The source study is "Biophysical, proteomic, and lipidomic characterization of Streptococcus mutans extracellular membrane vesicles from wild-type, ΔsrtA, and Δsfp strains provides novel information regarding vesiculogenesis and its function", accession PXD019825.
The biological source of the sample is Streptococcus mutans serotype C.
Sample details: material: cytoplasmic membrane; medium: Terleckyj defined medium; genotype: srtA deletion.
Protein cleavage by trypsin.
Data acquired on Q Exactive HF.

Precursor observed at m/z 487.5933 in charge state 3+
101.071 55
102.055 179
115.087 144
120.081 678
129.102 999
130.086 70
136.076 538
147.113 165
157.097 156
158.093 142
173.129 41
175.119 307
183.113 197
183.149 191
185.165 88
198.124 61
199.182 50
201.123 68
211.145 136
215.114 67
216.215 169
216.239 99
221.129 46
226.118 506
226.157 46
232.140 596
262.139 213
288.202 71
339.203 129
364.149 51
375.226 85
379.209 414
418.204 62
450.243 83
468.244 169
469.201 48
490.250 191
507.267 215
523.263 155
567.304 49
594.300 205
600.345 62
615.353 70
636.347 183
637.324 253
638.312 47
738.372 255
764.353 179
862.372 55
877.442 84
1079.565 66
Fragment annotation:
mz,ion
101.071,Imm-Q
102.055,Imm-E
120.081,Imm-F
129.102,a2
130.086,y1-NH3
147.113,y1
157.097,b2
226.157,a3
262.139,y2
339.203,internal PQI
364.149,internal TFD
375.226,y3
468.244,internal PQIE
490.250,y4
637.324,y5
738.372,y6
1079.565,y9
Match: GVPQIEVTFDIDK (prob. 99%)
Modifications: none | Molecular formula: C66H105N15O22 | Calculated mass: 1459.7559 Da | Explained intensity: 41% | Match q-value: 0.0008 | Source protein: Chaperone protein DnaK (dnaK, O06942) | Position in protein: 438-450 | Organism: Streptococcus mutans | Observed mass: 1459.758 Da